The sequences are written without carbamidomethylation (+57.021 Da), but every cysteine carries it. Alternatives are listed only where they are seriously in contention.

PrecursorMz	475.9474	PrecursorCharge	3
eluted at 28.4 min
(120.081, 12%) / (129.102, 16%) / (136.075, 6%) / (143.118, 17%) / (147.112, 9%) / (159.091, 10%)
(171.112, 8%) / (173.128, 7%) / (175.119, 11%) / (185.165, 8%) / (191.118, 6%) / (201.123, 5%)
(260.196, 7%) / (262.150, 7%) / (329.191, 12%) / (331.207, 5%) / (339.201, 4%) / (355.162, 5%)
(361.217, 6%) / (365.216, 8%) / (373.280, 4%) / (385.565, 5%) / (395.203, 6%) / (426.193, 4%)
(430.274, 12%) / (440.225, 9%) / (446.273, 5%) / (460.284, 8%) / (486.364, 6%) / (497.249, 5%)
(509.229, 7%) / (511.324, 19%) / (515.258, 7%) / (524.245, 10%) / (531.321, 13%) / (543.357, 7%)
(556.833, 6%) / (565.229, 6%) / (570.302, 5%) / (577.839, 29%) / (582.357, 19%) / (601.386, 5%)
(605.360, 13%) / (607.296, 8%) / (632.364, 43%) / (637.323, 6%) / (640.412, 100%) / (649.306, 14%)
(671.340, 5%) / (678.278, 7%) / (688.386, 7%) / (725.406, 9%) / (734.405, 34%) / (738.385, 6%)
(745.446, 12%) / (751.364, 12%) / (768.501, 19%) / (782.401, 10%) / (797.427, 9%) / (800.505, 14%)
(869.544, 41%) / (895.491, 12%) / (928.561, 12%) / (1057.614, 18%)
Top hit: GLTPEQAKDLLIK
Probability: 90%
Mods: none
Formula: C64H112N16O20
Precursor mass error: -2.5 ppm
Intensity explained: 16%
Bond coverage: 8 of 12
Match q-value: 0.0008
Measured neutral mass: 1424.820 Da
Residues whose order the peaks leave open: G1-L2, E5-K8
Peak labels: 129.10 y1-H2O, 143.12 a2, 147.11 y1, 171.11 b2, 260.20 y2, 373.28 y3, 385.57 y10+++, 486.36 y4, 577.84 y10++, 601.39 y5, 1057.61 y9

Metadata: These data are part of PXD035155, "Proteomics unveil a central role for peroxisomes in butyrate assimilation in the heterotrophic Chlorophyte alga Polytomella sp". Species of origin: Polytomella sp. SAG 198.80. Recorded for this sample: strain: SAG 198.80; material: cells; medium: HBP medium with butyrate (1 gC/L); time: exponential growth phase. Peptides were generated by digestion with trypsin. Note that the instrument was Q Exactive HF.